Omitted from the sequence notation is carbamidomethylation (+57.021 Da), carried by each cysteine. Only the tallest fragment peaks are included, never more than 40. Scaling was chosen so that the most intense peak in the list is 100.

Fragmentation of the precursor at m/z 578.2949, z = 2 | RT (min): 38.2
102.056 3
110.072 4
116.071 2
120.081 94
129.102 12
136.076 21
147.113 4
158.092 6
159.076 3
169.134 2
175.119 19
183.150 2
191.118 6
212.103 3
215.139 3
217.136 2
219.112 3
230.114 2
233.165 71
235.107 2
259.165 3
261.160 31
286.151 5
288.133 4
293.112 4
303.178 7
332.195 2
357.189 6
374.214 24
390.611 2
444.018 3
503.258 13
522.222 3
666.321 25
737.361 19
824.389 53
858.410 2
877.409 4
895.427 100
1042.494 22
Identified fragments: {"imm. E": 102.056, "imm. F": 120.081, "imm. Y": 136.076, "y(1)-NH3": 158.092, "int. AS": 159.076, "y(1)": 175.119, "int. FA-CO": 191.118, "int. ASA-H2O": 212.103, "int. FA": 219.112, "int. ASA": 230.114, "a(2)": 233.165, "int. AY": 235.107, "b(2)": 261.160, "y(3)-NH3": 286.151, "int. YE": 293.112, "y(3)": 303.178, "b(3)": 332.195, "y(4)-NH3": 357.189, "y(4)": 374.214, "y(5)": 503.258, "y(6)": 666.321, "y(7)": 737.361, "y(8)": 824.389, "y(9)-H2O": 877.409, "y(9)": 895.427, "y(10)": 1042.494}
Call: IFASAYEAGAR
Match confidence: 0.99
Modified residues: none
Molecular formula: C52H78N14O16
Theoretical neutral mass: 1154.5720 Da
Mass error: +2.8 ppm
Intensity explained: 92%
Bond coverage: 9 of 10
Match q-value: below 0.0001
Source protein: P-II family nitrogen regulator (TPHV1_70038, A0A0B7H1R9)
Residues: 20-30
Precursor neutral mass: 1154.575 Da
Stretches of unproven order: G9-A10

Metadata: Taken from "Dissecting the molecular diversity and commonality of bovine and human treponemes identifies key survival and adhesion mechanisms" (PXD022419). Sample conditions: material: cell pellet. The proteins underwent trypsin digestion. Acquisition was done on Q Exactive.